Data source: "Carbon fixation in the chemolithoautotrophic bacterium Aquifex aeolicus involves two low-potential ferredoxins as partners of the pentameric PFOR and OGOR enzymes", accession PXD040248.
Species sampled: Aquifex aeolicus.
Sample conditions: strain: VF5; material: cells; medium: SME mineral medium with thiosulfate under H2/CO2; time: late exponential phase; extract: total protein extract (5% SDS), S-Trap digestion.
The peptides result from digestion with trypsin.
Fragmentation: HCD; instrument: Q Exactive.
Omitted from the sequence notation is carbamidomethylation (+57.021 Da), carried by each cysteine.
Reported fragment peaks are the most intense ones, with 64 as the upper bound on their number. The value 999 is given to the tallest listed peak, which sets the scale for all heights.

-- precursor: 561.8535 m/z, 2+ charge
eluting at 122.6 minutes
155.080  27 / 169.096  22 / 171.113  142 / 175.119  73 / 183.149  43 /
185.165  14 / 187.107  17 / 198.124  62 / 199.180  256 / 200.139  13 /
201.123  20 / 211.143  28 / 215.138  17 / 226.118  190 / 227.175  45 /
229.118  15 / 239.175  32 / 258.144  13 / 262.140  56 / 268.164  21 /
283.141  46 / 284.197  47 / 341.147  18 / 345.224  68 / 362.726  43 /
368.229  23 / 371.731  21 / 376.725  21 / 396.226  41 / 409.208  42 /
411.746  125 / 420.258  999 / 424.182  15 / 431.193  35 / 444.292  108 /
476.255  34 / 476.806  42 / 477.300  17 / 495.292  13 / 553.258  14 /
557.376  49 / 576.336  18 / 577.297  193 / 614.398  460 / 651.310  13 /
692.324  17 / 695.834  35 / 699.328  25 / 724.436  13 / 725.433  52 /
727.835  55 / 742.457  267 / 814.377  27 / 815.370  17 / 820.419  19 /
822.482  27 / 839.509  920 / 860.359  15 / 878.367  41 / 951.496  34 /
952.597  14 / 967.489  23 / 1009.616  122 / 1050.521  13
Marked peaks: y1 +R = 175.119 | y3 +GL = 345.224 | y4 +V = 444.292 | y5 +I = 557.376 | y6 +G = 614.398 | y7 +Q = 742.457 | y7²⁺ = 371.731 | y8 +P = 839.509 | y8²⁺ = 420.258 | y9 +L = 952.597 | y10 +G = 1009.616 | b2 +IG = 171.113 | b3 +L = 284.197 | y7-NH3 = 725.433 | y8-NH3 = 822.482 | y8-NH3²⁺ = 411.746 | int LP-CO = 183.149 | int PQ-CO = 198.124 | int LP = 211.143 | int PQ = 226.118 | int GLP = 268.164 | int PQG = 283.141 | int GLPQ = 396.226 | int PQGIV = 495.292
Proposed peptide: IGLPQGIVGLR
Conf.: 0.99
Calculated monoisotopic mass: 1121.6921 Da | Bonds covered: 9 of 10 | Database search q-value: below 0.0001 | From protein: Cell division protein FtsA (ftsA, O66808) | Position in protein: 353-363 | Order taken from the database: G9-L10
Probably mixed in: LIGPADM[Oxidation]FKDPAFDK [z=3] - b2 = 227.175 | y2 = 262.140 | y3 = 409.208 | y5 = 577.297 | y6 = 692.324 | y7 = 820.419 | y8 = 967.489